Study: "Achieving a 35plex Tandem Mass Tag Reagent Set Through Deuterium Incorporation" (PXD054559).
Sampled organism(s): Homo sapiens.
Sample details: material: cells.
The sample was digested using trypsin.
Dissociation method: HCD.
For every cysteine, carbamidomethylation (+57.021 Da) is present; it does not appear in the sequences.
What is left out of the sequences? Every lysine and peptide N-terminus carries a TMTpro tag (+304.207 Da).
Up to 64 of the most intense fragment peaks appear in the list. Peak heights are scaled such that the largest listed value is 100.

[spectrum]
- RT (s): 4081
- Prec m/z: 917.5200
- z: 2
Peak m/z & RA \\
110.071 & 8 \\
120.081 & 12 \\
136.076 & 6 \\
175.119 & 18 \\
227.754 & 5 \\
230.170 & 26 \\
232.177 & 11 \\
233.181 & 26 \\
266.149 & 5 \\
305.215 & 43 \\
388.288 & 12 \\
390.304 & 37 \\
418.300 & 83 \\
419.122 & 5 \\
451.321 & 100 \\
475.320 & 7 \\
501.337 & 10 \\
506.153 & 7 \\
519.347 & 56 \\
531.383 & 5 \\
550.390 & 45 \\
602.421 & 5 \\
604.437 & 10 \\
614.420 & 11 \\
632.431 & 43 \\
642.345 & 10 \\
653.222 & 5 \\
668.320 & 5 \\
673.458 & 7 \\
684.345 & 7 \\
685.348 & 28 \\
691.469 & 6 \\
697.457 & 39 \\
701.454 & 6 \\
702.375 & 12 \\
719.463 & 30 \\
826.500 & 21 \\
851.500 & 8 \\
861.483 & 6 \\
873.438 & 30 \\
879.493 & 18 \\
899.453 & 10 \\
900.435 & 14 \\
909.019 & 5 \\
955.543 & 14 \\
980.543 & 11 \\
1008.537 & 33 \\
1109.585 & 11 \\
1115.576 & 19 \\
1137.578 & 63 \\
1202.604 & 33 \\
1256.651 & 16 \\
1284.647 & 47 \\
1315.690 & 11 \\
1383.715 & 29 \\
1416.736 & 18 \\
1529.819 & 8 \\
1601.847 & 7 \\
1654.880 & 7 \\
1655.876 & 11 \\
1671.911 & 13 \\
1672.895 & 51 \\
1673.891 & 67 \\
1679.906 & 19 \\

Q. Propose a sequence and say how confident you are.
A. LTLSCEEFVK, probability 99%

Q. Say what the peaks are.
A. 120.081 Imm-F | 305.215 tag ion | 390.304 a1 | 418.300 b1 | 419.122 internal-CEE | 451.321 y1 | 501.337 b2-H2O | 506.153 internal-SCEE | 519.347 b2 | 550.390 y2 | 604.437 a3 | 614.420 b3-H2O | 632.431 b3 | 691.469 a4 | 697.457 y3 | 701.454 b4-H2O | 719.463 b4 | 826.500 y4 | 851.500 a5 | 861.483 b5-H2O | 879.493 b5 | 955.543 y5 | 980.543 a6 | 1008.537 b6 | 1109.585 a7 | 1115.576 y6 | 1137.578 b7 | 1202.604 y7 | 1256.651 a8 | 1284.647 b8 | 1315.690 y8 | 1383.715 b9 | 1416.736 y9

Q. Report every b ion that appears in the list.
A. b1, b2, b3, b4, b5, b6, b7, b8 and b9.

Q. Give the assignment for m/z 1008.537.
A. m/z 1008.537 corresponds to b6, i.e. the first 6 residues (LTLSCE), charge 1+.